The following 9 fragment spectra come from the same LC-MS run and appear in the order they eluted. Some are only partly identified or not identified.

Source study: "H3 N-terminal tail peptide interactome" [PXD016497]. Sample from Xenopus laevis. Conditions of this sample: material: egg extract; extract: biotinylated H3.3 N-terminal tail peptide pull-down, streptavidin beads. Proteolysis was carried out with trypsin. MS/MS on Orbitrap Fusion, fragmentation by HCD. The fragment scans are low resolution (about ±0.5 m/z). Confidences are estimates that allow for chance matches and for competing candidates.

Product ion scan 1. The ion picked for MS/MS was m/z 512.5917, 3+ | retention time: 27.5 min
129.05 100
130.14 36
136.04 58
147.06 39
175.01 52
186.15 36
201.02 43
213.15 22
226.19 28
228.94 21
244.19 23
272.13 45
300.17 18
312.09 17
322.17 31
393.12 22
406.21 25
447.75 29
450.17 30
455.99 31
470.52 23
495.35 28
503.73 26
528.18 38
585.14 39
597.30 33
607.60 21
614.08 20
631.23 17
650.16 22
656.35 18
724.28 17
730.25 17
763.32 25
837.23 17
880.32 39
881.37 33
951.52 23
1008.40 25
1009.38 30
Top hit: KAEAGAGAAT(-h2o)EFQFR (confidence 0.65); or KAEAGAGAATE(-h2o)FQFR (confidence 0.25)
The peaks do not settle the modification site.
Neutral mass: 1534.753 Da
Ions assigned for the leading candidate: 175.01 [y1]; 322.17 [y2]; 450.17 [y3]; 597.30 [y4]; 880.32 [y7]; 951.52 [y8]; 1008.40 [y9]; 201.02 [b4^2]; 228.94 [b5^2]; 528.18 [b6]; 585.14 [b7]; 656.35 [b8]; 406.21 [b10^2]; 470.52 [b11^2]; 607.60 [b13^2]; 312.09 [b3-NH3]

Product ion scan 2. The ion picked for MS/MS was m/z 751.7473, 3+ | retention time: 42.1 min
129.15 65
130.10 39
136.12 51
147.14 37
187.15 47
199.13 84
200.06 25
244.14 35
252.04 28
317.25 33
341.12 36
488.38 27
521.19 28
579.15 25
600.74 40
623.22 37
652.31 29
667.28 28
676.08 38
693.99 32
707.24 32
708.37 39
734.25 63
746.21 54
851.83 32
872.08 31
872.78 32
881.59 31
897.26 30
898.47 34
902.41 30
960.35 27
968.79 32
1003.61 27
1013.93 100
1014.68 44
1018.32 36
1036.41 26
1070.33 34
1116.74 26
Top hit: ILNAVRPEKDVDGVTDVNLGK selected as M+1 (confidence 0.90)
Bonds covered: 8 of 20
Organism: Xenopus laevis
Neutral mass: 2252.220 Da (M+1 peak)
Ions assigned: 147.14 [y1]; 317.25 [y3]; 746.21 [y7]; 902.41 [y9]; 1116.74 [y11]; 1013.93 [y19^2]; 1070.33 [y20^2]; 341.12 [b3]; 676.08 [b12^2]; 968.79 [b18^2]; 129.15 [y1-H2O]; 1003.61 [b9-H2O]; 199.13 [a2]

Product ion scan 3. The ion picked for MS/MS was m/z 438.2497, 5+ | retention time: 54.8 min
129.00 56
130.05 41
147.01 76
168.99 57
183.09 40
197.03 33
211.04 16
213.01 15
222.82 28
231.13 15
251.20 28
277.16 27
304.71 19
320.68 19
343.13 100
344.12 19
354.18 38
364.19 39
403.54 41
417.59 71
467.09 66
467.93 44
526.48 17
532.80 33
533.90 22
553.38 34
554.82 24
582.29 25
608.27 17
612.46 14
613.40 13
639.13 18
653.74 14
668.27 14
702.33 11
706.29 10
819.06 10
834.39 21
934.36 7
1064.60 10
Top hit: LLHYLGHVMVNGPTTPIPVK selected as M+1 (confidence 0.99)
Bonds covered: 10 of 19
Neutral mass: 2186.212 Da (M+1 peak)
Ions assigned: 147.01 [y1]; 343.13 [y3]; 553.38 [y5]; 277.16 [y5^2]; 608.27 [y17^3]; 364.19 [b3]; 183.09 [b3^2]; 320.68 [b5^2]; 834.39 [b7]; 417.59 [b7^2]; 467.09 [b8^2]; 1064.60 [b9]; 532.80 [b9^2]; 582.29 [b10^2]; 639.13 [b11^2]; 129.00 [y1-H2O]

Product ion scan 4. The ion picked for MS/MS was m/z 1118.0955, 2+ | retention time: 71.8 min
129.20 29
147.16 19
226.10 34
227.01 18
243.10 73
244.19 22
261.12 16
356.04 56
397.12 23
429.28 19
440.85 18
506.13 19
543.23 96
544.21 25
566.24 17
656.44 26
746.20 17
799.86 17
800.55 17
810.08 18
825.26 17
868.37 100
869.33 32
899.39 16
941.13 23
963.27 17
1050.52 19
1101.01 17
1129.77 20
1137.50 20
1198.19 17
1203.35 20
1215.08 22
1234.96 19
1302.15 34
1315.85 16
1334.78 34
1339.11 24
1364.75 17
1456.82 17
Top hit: NQIIANNGSIQNVPDIPADLK selected as M+1 (confidence 0.90)
Bonds covered: 7 of 20
Neutral mass: 2234.176 Da (M+1 peak)
Ions assigned: 147.16 [y1]; 543.23 [y5]; 656.44 [y6]; 868.37 [y8]; 243.10 [b2]; 356.04 [b3]; 825.26 [b8]; 129.20 [y1-H2O]; 429.28 [y4-NH3]; 226.10 [b2-NH3]; 544.21 [y5 iso1]; 869.33 [y8 iso1]

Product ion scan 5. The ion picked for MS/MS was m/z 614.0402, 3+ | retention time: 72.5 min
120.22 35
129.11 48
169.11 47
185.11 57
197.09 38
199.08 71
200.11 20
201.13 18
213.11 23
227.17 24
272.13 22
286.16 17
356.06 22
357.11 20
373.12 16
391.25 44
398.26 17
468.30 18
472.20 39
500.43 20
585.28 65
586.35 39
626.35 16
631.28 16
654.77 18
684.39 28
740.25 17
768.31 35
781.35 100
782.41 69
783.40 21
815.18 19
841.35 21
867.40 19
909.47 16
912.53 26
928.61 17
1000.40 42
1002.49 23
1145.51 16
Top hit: KLLITGNTAFPVLVTPR (confidence 0.99)
Bonds covered: 11 of 16
Organism: Xenopus laevis
Neutral mass: 1839.099 Da
Ions assigned: 272.13 [y2]; 373.12 [y3]; 472.20 [y4]; 585.28 [y5]; 684.39 [y6]; 781.35 [y7]; 391.25 [y7^2]; 928.61 [y8]; 500.43 [y9^2]; 468.30 [b4]; 626.35 [b6]; 740.25 [b7]; 841.35 [b8]; 912.53 [b9]; 356.06 [y3-NH3]

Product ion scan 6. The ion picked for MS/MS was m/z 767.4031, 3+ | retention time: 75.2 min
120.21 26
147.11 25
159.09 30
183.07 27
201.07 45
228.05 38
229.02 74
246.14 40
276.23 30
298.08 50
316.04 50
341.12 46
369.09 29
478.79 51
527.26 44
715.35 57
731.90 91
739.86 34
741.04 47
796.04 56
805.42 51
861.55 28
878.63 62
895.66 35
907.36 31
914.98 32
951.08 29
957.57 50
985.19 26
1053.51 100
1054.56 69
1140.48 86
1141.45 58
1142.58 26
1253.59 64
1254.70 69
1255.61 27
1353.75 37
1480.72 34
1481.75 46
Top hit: LDSASAFQGAVISPHYD(-h2o)SLLVK (confidence 0.45); or LDSASAFQGAVISPHYDS(-h2o)LLVK (confidence 0.35)
The peaks do not settle the modification site.
Neutral mass: 2299.187 Da
Ions assigned for the leading candidate: 147.11 [y1]; 246.14 [y2]; 478.79 [y8^2]; 1053.51 [y9]; 1140.48 [y10]; 1253.59 [y11]; 1480.72 [y14]; 741.04 [y14^2]; 805.42 [y15^2]; 878.63 [y16^2]; 957.57 [y18^2]; 229.02 [b2]; 316.04 [b3]; 1481.75 [b15]; 914.98 [b18^2]; 228.05 [y2-H2O]; 341.12 [y3-H2O]; 298.08 [b3-H2O]; 369.09 [b4-H2O]; 201.07 [a2]; 527.26 [y9^2 or b6-H2O]; 1054.56 [y9 iso1]; 1141.45 [y10 iso1]

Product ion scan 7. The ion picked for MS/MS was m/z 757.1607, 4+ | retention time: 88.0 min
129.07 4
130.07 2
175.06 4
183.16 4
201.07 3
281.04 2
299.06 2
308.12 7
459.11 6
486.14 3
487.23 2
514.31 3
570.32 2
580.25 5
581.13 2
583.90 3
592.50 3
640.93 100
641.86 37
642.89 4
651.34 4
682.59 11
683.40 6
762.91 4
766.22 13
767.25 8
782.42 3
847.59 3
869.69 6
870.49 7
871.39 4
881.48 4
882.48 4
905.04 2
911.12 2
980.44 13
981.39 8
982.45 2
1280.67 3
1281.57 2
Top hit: AKPSSVDPVVPPIPMN(deam)DPPPGFRDILLR (confidence 0.20); or AKPSSVDPVVPPIPMNDPPPGFR(cit)DILLR (confidence 0.15)
The peaks do not settle the modification site.
Neutral mass: 3024.614 Da
Ions assigned for the leading candidate: 175.06 [y1]; 201.07 [y3^2]; 514.31 [y4]; 592.50 [y10^2]; 1280.67 [y11]; 640.93 [y11^2]; 682.59 [y18^3]; 570.32 [b6]; 782.42 [b8]; 881.48 [b9]; 980.44 [b10]; 183.16 [b2-NH3]; 981.39 [b10 iso1]; 1281.57 [y11 iso1]

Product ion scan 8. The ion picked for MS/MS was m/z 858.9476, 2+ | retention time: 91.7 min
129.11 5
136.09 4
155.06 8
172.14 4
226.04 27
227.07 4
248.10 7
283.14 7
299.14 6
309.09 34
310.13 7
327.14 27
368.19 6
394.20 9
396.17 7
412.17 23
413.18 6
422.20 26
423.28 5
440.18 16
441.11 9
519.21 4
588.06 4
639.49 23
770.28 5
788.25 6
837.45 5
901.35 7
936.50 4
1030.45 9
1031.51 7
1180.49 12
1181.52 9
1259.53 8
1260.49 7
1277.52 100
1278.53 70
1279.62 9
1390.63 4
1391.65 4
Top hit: PGATLPPMDFSILETK (confidence 0.90)
Bonds covered: 7 of 15
Organism: Xenopus laevis
Neutral mass: 1715.881 Da
Ions assigned: 248.10 [y2]; 837.45 [y7]; 1180.49 [y10]; 1277.52 [y11]; 639.49 [y11^2]; 1390.63 [y12]; 155.06 [b2]; 226.04 [b3]; 327.14 [b4]; 440.18 [b5]; 129.11 [y1-H2O]; 1259.53 [y11-H2O]; 309.09 [b4-H2O]; 422.20 [b5-H2O]; 519.21 [b6-H2O]; 299.14 [a4]; 412.17 [a5]; 423.28 [b5-H2O iso1]; 1181.52 [y10 iso1]; 1278.53 [y11 iso1]; 1391.65 [y12 iso1]

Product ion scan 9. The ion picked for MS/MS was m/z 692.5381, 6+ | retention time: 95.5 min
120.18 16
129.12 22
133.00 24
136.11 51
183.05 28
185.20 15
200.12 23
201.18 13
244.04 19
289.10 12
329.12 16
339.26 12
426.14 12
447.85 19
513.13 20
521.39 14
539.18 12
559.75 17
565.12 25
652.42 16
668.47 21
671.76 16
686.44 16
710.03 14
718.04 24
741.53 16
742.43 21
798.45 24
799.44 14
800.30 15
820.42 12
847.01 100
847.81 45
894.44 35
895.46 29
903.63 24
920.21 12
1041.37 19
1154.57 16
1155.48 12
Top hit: AQEIAIQNRLPTVYLVDSGGAFLPLQAELFPDKQHGGR selected as M+1 (confidence 0.90)
Bonds covered: 12 of 37
Neutral mass: 4149.185 Da (M+1 peak)
Ions assigned: 289.10 [y3]; 426.14 [y4]; 894.44 [y8]; 447.85 [y8^2]; 521.39 [y9^2]; 1154.57 [y10]; 798.45 [y14^2]; 847.01 [y15^2]; 903.63 [y16^2]; 200.12 [b2]; 329.12 [b3]; 668.47 [b12^2]; 718.04 [b13^2]; 183.05 [b2-NH3]; 513.13 [b5 or b9^2]; 1041.37 [y9 or y19^2]; 120.18 [F immonium]; 136.11 [Y immonium]; 1155.48 [y10 iso1]